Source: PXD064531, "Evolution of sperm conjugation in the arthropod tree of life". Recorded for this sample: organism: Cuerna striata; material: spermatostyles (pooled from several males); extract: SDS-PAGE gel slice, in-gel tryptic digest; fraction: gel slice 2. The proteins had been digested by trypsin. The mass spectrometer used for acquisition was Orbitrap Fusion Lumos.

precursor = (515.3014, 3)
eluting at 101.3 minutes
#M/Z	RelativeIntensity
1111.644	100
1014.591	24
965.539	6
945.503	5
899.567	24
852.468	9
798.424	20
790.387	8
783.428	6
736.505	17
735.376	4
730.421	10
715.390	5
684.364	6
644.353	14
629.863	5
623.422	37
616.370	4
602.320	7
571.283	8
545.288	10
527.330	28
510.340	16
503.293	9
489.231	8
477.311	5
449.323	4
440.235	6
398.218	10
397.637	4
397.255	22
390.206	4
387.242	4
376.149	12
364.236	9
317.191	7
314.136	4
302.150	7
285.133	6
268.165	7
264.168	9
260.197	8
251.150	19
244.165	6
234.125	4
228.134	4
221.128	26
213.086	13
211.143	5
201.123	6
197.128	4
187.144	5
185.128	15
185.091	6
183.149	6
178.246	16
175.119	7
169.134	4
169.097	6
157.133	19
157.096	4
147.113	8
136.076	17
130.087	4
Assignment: LATFPDYLLLHLK, confident
Modified residues: none | Elemental formula: C76H118N16O18 | Mass error: +0.9 ppm | Matched intensity: 55% | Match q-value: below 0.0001 | From protein: Ubiquitin carboxyl-terminal hydrolase 14 (g.38145, A0A1B6F9C0) | Residues: 17-29 | Measured neutral mass: 1542.882 Da
What each peak is:
130.087  y1-17
136.076  immonium Y
147.113  y1
157.133  a2
185.091  internal-PD-28
185.128  b2
213.086  internal-PD
251.150  internal-LH
260.197  y2
268.165  b3-18
364.236  internal-LLH
376.149  internal-PDY
397.255  y3
489.231  internal-PDYL
510.340  y4
602.320  internal-PDYLL
623.422  y5
629.863  y10^2+
736.505  y6
899.567  y7
1014.591  y8
1111.644  y9